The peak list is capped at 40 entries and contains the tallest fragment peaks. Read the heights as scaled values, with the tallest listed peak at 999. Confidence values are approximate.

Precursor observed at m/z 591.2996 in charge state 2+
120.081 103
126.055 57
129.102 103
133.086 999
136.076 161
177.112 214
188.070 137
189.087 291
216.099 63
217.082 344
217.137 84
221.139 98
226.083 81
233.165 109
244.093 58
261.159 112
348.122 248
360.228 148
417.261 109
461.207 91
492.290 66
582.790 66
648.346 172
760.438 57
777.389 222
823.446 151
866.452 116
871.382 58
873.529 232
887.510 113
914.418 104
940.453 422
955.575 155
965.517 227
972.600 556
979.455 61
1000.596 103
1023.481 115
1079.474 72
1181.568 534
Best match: SEVESLMKKM
How sure: possible
Precursor neutral mass: 1180.585 Da
Interpreted peaks: 866.452 = y7; 965.517 = y8; 217.082 = b2; 189.087 = a2; 582.790 = parent-NH3^2

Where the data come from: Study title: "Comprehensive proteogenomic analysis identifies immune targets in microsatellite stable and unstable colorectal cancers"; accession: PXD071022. The sample was obtained from Homo sapiens. Undigested sample; no protease applied. MS used: Orbitrap Ascend.